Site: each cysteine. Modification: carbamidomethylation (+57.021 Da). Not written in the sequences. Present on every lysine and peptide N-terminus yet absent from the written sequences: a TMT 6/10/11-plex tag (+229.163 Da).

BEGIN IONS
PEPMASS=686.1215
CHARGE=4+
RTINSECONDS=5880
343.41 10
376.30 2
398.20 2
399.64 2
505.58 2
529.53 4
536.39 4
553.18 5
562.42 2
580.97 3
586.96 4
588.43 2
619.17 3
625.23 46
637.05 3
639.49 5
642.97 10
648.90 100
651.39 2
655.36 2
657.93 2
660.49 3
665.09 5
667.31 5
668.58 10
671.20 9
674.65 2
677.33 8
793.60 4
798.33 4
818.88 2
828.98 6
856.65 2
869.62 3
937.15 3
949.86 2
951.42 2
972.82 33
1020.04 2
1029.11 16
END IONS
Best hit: HLDGKDENFAATDAIPSNVLR
Reliability: near certain, 99%
Runners-up: none found
Mods: only the fixed ones | Calculated monoisotopic mass: 2740.4550 Da | Explained intensity: 72% | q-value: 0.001 | Precursor neutral mass: 2740.457 Da | Stretches of unproven order: H1-A10, T12-D13, S17-R21
Fragment annotation: 343.41 (y6 2+), 588.43 (y5), 625.23 (b13 3+), 642.97 (b14-H2O 3+ or b14-NH3 3+), 648.90 (b14 3+), 667.31 (y6-H2O), 793.60 (b10 2+), 798.33 (y7), 828.98 (b11 2+), 869.62 (y8), 937.15 (b13 2+), 972.82 (b14 2+), 1029.11 (b15 2+)

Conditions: Sample from Homo sapiens. The protease used was trypsin. The peptide ions were fragmented by CID; the mass spectrometer was Orbitrap Fusion. Fragment m/z values are accurate only to about 0.5.